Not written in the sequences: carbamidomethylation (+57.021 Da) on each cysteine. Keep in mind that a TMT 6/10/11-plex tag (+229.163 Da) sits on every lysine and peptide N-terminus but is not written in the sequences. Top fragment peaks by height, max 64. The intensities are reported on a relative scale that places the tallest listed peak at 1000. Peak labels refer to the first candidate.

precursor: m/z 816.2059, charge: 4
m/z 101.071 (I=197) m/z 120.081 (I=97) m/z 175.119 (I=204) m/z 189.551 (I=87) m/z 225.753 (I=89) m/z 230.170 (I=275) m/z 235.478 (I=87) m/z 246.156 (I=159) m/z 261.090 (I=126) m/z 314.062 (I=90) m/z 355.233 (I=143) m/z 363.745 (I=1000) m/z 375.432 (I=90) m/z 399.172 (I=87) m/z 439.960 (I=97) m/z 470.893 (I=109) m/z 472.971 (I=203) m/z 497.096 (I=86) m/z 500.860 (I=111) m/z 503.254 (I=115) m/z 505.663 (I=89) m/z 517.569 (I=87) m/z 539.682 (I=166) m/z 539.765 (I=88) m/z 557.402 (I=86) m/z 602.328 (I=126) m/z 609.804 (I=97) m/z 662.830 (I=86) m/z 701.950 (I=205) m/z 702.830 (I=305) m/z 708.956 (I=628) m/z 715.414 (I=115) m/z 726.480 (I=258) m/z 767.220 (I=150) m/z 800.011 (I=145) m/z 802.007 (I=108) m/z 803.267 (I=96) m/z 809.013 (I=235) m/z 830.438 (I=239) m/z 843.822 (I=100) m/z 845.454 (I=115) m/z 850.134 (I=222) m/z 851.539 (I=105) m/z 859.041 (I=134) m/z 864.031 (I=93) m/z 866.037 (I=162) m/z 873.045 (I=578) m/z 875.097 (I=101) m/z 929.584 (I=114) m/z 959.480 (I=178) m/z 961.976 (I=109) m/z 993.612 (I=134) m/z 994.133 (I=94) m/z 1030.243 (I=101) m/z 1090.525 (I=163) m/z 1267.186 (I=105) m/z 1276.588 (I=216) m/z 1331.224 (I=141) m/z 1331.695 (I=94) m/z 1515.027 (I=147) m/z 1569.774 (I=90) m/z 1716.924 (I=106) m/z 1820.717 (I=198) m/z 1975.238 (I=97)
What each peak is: no ion series assigned
Ranking: unknown
Precursor neutral mass: 3260.794 Da

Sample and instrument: Sampled organism(s): Mus musculus. Experimental condition: strain: C57BL/6 background; material: tibialis anterior muscle; health: mixed: healthy and Duchenne muscular dystrophy models; time: 80 weeks of age; multiplexed genotypes: wild type, mdx, mdx52 (3 mice each). Enzyme: trypsin. Setup: Q Exactive, HCD.